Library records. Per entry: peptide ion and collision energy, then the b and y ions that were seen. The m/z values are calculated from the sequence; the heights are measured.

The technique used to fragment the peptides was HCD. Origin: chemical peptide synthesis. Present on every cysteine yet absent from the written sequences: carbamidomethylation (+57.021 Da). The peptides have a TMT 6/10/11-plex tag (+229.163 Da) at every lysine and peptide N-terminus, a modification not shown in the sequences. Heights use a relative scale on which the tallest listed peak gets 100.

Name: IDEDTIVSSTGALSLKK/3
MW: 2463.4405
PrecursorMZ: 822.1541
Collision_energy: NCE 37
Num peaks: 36
343.254 40 b1
367.270 7 y2++
376.276 60 y1
423.812 13 y3++
458.281 60 b2
467.328 40 y4++
523.871 27 y5++
587.324 20 b3
587.900 27 y7++
638.424 20 y8++
681.940 20 y9++
702.351 93 b4
725.456 40 y10++
733.534 40 y2
774.990 33 y11++
803.398 100 b5
831.532 13 y12++
846.618 27 y3
882.056 33 y13++
916.482 93 b6
933.650 67 y4
939.569 7 y14++
1004.091 13 y15++
1015.551 53 b7
1045.093 13 b16++
1046.734 27 y5
1061.604 13 y16++
1102.583 13 b8
1117.771 13 y6
1174.792 33 y7
1275.840 13 y8
1347.684 7 b11
1362.872 13 y9
1418.721 13 b12
1449.904 33 y10
1548.973 13 y11

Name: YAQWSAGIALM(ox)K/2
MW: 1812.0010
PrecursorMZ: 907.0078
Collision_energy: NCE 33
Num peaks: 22
376.276 57 y1
393.234 72 b1
464.271 69 b2
523.311 18 y2
592.329 100 b3
636.395 18 y3
707.432 25 y4
778.409 53 b4
820.516 5 y5
865.441 44 b5
877.538 25 y6
936.478 29 b6
948.575 14 y7
993.499 35 b7
1035.607 26 y8
1106.583 36 b8
1177.620 27 b9
1221.686 16 y9
1290.704 18 b10
1349.745 6 y10
1420.782 9 y11
1437.740 5 b11

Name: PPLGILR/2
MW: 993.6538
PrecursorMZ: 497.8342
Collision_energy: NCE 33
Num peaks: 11
175.119 100 y1
288.203 3 y2
327.223 4 b1
424.276 1 b2
458.309 5 y4
537.360 10 b3
571.393 2 y5
594.381 37 b4
668.445 32 y6
707.465 57 b5
820.549 34 b6